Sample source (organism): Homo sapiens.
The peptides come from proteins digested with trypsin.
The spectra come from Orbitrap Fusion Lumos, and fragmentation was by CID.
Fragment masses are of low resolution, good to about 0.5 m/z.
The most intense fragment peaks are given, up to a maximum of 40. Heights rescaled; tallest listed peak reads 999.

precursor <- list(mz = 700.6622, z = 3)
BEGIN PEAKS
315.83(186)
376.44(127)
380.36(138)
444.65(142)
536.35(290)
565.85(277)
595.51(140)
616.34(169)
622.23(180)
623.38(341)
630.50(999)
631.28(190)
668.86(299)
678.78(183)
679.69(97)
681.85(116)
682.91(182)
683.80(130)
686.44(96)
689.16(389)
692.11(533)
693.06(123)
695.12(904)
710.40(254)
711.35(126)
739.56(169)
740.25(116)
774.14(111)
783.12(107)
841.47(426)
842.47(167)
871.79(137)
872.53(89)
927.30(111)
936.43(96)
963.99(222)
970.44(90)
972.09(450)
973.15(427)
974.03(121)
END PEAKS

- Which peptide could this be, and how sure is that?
  [TMT6plex]-ERDEENQEMSSC[Carbamidomethyl]K[TMT6plex]
Probability: 99%

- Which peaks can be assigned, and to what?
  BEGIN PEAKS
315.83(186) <b3^2>
376.44(127) <y1>
380.36(138) <b4^2>
444.65(142) <unknown>
536.35(290) <y2>
565.85(277) <b7^2>
595.51(140) <unknown>
616.34(169) <unknown>
622.23(180) <unknown>
623.38(341) <y3>
630.50(999) <b8^2>
631.28(190) <unknown>
668.86(299) <unknown>
678.78(183) <unknown>
679.69(97) <unknown>
681.85(116) <unknown>
682.91(182) <unknown>
683.80(130) <unknown>
686.44(96) <unknown>
689.16(389) <unknown>
692.11(533) <unknown>
693.06(123) <unknown>
695.12(904) <unknown>
710.40(254) <y4>
711.35(126) <y4 iso1>
739.56(169) <b10^2>
740.25(116) <unknown>
774.14(111) <unknown>
783.12(107) <b11^2>
841.47(426) <y5>
842.47(167) <y5 iso1>
871.79(137) <unknown>
872.53(89) <unknown>
927.30(111) <unknown>
936.43(96) <unknown>
963.99(222) <unknown>
970.44(90) <y6>
972.09(450) <unknown>
973.15(427) <unknown>
974.03(121) <unknown>
END PEAKS

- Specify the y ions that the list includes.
  y1, y2, y3, y4, y5 and y6.

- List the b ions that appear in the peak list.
  b3, b4, b7, b8, b10 and b11.